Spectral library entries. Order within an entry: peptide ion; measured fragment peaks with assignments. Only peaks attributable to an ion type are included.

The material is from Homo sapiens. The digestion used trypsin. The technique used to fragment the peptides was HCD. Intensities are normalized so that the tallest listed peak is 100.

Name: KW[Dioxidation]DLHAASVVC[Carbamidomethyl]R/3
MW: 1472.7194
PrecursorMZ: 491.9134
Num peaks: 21
110.072 100 imm H
159.092 16 imm W
175.119 40 y1
335.149 13 y2
348.162 29 b5-NH3^2+
356.674 40 b5^2+
383.680 14 b6-NH3^2+
392.192 12 b6^2+
434.219 43 y3
450.229 31 y8^2+
485.911 17 precursor-H2O^3+
486.245 24 precursor-H2O^3+ isotope
506.773 24 y9^2+
533.288 20 y4
564.284 29 y10^2+
575.284 13 b4
620.318 92 y5
664.313 43 y11-H2O^2+
673.323 16 y11^2+
691.355 98 y6
762.392 81 y7
Est. probability: 0.90

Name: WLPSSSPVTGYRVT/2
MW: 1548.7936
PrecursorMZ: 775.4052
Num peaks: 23
136.076 6 imm Y
157.097 6 int. PS-CO
159.092 5 imm W
185.092 11 int. PS
254.112 6 int. PSS-H2O
272.126 4 int. PSS
272.176 58 a2
300.171 17 b2
359.156 11 int. PSSS
375.235 2 y3
446.750 4 y8^2+
555.280 3 int. PSSSPV
595.320 9 y5
616.818 6 y12-H2O^2+
625.822 100 y12^2+
682.364 5 y13^2+
696.368 10 y6
795.437 3 y7
892.489 43 y8
979.523 13 y9
1066.556 14 y10
1153.586 13 y11
1250.642 72 y12
Est. probability: 0.99